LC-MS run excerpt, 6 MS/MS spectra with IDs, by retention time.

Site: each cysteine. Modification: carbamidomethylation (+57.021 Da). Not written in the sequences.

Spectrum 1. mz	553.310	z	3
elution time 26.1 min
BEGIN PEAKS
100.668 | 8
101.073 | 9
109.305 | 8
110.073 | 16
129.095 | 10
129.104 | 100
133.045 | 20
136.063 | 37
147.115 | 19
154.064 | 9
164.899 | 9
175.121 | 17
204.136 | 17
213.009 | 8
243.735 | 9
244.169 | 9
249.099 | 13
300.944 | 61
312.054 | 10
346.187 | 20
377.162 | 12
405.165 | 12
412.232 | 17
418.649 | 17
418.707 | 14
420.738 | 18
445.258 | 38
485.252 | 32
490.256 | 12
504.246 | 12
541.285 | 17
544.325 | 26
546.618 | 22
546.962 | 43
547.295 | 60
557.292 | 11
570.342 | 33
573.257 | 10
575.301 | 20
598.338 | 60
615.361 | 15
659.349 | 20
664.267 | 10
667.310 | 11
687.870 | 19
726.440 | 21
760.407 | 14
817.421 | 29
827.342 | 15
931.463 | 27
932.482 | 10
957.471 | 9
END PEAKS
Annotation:
y1 +R 175.12
y3 +GN 346.19
y4 +V 445.26
y5 +V 544.33
y6 +D 659.35
y7 +T 760.41
y8 +G 817.42
y9 +N 931.46
b4 485.25
b5 +I 598.34
b6 +K 726.44
b7²⁺ +N 420.74
b10²⁺ +GTD 557.29
b7-NH3²⁺ 412.23
a5 570.34
precursor-H2O³⁺ 546.96
precursor-NH3³⁺ 547.30
Q immonium 101.07
Assignment: RAEQIKNGTDVVGNR as its M+1 isotope, probability 99%
Backbone bonds with an ion: 10 of 14; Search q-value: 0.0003

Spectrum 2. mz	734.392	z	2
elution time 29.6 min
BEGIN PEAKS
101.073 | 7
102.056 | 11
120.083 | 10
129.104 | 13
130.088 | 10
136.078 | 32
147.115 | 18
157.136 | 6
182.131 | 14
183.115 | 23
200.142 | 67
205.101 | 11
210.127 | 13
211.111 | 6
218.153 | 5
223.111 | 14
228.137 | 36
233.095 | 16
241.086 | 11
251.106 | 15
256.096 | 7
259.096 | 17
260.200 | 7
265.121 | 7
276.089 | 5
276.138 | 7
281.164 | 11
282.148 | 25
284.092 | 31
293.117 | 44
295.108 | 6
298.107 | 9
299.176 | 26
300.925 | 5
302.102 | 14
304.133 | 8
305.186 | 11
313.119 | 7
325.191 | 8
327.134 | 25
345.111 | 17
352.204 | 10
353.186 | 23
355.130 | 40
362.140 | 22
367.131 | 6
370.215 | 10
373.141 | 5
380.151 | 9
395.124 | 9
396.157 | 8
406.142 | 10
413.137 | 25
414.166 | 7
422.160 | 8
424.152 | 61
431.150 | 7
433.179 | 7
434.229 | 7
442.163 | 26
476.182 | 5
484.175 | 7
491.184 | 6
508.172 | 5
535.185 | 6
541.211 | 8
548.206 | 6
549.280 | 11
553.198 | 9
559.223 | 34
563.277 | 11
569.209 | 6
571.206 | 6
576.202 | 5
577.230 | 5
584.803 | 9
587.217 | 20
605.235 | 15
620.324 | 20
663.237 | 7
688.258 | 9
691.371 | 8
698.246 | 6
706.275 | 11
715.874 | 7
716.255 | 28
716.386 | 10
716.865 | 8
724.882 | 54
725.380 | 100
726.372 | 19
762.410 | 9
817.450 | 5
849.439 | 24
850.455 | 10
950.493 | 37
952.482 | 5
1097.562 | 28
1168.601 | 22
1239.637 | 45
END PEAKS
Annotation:
y1 +K 147.12
y2 +A 218.15
y3 +S 305.19
y4 +E 434.23
y5 +E 563.28
y6 +K 691.37
y7 +A 762.41
y8 +S 849.44
y9 +T 950.49
y10 +F 1097.56
y10²⁺ 549.28
y11 +A 1168.60
y11²⁺ 584.80
y12 +A 1239.64
y12²⁺ 620.32
b2 +QV 228.14
b3 +A 299.18
b4 +A 370.22
y1-H2O 129.10
y1-NH3 130.09
b2-H2O 210.13
b2-NH3 211.11
b3-H2O 281.16
b3-NH3 282.15
b4-H2O 352.20
b4-NH3 353.19
a1 101.07
a2 200.14
precursor-H2O²⁺ 724.88
precursor-NH3²⁺ 725.38
E immonium 102.06
F immonium 120.08
Assignment: QVAAFTSAKEESAK as its M+1 isotope, probability 99%
Backbone bonds with an ion: 12 of 13; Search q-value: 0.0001; From protein: NlpC/P60 domain-containing protein (CKN69_12760, A0A7Z8G3L0); Residues: 227-240

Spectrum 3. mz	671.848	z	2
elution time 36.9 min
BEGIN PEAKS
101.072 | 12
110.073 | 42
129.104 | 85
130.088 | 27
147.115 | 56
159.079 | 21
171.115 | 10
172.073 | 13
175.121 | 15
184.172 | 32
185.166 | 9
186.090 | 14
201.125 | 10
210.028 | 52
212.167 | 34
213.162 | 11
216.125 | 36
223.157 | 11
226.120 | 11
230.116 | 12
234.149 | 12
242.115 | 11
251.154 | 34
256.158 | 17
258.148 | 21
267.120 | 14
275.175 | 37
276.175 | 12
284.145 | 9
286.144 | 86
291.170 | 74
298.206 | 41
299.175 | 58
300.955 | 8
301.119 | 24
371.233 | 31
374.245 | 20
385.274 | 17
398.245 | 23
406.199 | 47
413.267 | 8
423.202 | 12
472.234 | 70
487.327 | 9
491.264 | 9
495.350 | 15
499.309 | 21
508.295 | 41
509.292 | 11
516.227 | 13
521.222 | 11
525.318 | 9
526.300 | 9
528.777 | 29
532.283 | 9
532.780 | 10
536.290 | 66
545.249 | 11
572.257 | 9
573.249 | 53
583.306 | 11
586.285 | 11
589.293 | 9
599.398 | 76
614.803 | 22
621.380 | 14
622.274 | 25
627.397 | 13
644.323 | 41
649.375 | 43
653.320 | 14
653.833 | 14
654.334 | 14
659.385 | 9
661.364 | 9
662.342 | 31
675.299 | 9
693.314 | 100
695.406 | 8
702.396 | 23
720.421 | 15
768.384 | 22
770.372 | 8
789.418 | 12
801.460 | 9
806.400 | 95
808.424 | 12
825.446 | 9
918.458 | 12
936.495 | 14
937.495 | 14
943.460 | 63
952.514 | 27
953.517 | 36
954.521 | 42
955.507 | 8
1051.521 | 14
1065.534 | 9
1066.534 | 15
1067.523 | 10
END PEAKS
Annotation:
y1 +K 147.12
y2 +S 234.15
y3 +G 291.17
y4 +D 406.20
y5 +D 521.22
y6 +T 622.27
y7 +A 693.31
y8 +L 806.40
y9 +H 943.46
y9²⁺ 472.23
y10²⁺ +I 528.78
y11²⁺ +D 586.29
y12²⁺ +G 614.80
b2 +LG 171.12
b3 +D 286.14
b5 +IH 536.29
b6 +L 649.38
b9 +ATD 936.50
b10 +D 1051.52
y1-H2O 129.10
y1-NH3 130.09
y7-H2O 675.30
b7-H2O 702.40
a3 258.15
a5 508.30
a6 621.38
precursor-H2O²⁺ 662.34
IH-CO internal 223.16
IH internal 251.15
GDIH internal 423.20
H immonium 110.07
b9+i 937.50
Assignment: LGDIHLATDDGSK as its M+1 isotope, probability 99%
Backbone bonds with an ion: 12 of 12; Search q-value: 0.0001; From protein: Dihydroorotate dehydrogenase B (NAD(+)), electron transfer subunit (pyrK, A0A7Z8G3T3); Residues: 156-168

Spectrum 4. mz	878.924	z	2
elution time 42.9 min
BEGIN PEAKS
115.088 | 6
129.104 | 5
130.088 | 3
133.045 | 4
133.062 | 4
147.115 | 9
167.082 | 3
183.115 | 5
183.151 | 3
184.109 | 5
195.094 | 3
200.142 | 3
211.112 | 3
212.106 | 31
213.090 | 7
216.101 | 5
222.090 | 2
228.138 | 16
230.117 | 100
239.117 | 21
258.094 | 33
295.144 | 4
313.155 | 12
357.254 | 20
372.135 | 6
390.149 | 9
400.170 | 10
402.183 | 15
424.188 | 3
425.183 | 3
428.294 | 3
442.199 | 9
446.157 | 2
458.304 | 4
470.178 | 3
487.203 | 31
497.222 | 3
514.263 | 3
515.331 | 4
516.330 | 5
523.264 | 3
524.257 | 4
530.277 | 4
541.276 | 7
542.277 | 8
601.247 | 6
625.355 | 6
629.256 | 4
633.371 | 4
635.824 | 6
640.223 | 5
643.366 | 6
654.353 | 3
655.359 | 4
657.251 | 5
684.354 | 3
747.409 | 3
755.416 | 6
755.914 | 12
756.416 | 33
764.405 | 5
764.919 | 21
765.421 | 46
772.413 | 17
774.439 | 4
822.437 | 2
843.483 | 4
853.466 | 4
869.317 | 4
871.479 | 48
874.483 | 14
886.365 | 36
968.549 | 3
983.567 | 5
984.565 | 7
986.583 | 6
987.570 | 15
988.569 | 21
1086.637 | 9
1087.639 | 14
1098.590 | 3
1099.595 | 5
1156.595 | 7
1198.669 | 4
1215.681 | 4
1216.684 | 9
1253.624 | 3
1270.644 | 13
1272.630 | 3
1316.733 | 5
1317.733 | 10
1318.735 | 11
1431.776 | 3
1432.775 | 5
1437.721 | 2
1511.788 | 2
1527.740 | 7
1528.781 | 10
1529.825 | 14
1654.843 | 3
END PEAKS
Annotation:
y1 +N 133.06
y2 +P 230.12
y3 +C 390.15
y4 +P 487.20
y5 +N 601.25
y8 +PGM 886.37
b2 +TH 239.12
b3 +Y 402.18
b4 +K 530.28
b5 +L 643.37
b6 +E 772.41
b7 +V 871.48
b10 +PGM 1156.60
b11 +N 1270.64
b11²⁺ 635.82
b12²⁺ +P 684.35
b13 +C 1527.74
y2-H2O 212.11
y2-NH3 213.09
y4-NH3 470.18
b5-H2O 625.36
b7-H2O 853.47
b11-NH3 1253.62
a7 843.48
PGMN internal 400.17
PGMNP internal 497.22
C(cam) immonium 133.05
Assignment: THYKLEVPGMNPCPN, probability 99%
Backbone bonds with an ion: 11 of 14; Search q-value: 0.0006; Specificity: one end was not made by the enzyme

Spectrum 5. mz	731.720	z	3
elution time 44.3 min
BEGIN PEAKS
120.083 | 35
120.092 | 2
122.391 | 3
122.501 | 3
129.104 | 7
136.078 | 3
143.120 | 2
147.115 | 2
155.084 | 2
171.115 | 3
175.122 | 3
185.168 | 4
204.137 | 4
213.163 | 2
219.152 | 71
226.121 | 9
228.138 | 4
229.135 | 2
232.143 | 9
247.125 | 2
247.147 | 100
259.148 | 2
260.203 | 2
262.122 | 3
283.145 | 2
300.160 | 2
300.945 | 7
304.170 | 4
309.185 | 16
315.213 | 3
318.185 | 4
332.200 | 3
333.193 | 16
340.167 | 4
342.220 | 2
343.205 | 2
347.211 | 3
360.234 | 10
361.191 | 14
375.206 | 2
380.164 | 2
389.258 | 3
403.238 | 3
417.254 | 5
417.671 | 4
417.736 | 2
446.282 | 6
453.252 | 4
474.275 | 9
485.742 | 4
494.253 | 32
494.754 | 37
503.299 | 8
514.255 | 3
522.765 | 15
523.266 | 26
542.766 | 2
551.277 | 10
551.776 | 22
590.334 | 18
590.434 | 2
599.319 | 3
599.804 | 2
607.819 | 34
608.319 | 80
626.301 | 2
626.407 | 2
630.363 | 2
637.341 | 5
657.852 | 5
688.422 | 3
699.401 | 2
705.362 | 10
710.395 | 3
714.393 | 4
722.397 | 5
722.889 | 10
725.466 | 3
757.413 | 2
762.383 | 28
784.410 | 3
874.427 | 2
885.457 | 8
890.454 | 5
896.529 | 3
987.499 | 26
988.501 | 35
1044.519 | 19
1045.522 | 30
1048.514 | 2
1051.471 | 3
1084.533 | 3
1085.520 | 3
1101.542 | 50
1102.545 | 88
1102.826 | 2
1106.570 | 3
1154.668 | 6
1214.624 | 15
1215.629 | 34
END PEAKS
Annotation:
y1 +K 147.12
y2 +G 204.14
y3 +Q 332.20
y4 +A 403.24
y5 +A 474.28
y6 +Y 637.34
y7 +F 784.41
y8 +T 885.46
y9 +Y 1048.51
b2 +VA 171.12
b7 725.47
b10 +GGG 896.53
y1-H2O 129.10
a2 143.12
F immonium 120.08
Y immonium 136.08
Assignment: VADKVLVGGGM[+15.9949]TYTFYAAQGK as its M+1 isotope, probability 90%
Backbone bonds with an ion: 12 of 20; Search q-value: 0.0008; From protein: Phosphoglycerate kinase (pgk, A0A5F0N648); Residues: 216-236

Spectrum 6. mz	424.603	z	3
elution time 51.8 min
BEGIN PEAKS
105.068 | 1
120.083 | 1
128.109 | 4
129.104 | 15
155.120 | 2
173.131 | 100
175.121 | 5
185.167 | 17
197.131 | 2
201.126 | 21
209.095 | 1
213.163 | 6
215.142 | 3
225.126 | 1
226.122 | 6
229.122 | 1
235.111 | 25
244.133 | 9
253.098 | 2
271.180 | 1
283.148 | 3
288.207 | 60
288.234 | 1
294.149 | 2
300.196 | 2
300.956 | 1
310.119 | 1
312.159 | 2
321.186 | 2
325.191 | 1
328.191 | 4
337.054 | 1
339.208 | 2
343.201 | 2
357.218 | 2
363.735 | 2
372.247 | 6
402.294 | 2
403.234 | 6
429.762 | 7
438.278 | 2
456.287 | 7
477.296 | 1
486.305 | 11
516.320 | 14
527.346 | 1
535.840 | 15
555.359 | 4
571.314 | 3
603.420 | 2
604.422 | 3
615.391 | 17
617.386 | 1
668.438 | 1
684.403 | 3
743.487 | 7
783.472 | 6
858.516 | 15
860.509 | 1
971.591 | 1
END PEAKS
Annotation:
y1 +R 175.12
y2 +L 288.21
y3 +D 403.23
y4 +I 516.32
y5 +V 615.39
y6 +K 743.49
y6²⁺ 372.25
y7 +D 858.52
y7²⁺ 429.76
y8²⁺ +L 486.31
y9²⁺ +V 535.84
b2 +SI 201.13
b3 +V 300.20
y2-NH3 271.18
y6-NH3²⁺ 363.74
y8-H2O²⁺ 477.30
a2 173.13
IV-CO internal 185.17
IV internal 213.16
LD internal 229.12
DK internal 244.13
VLD internal 328.19
DKV internal 343.20
LDK internal 357.22
VLDK internal 456.29
Assignment: SIVLDKVIDLR as its M+1 isotope, probability 99%
Backbone bonds with an ion: 9 of 10; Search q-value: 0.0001; From protein: Helix-turn-helix domain-containing protein (RAK27_00650, A0AAW9JKU5); Residues: 92-102

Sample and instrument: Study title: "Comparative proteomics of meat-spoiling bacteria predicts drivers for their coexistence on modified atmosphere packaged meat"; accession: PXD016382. The sample: material: bacterial cells; medium: meat simulation medium; time: exponential growth phase. The proteins were cleaved with trypsin. Instrument used: Q Exactive HF-X. Fragmentation used: HCD.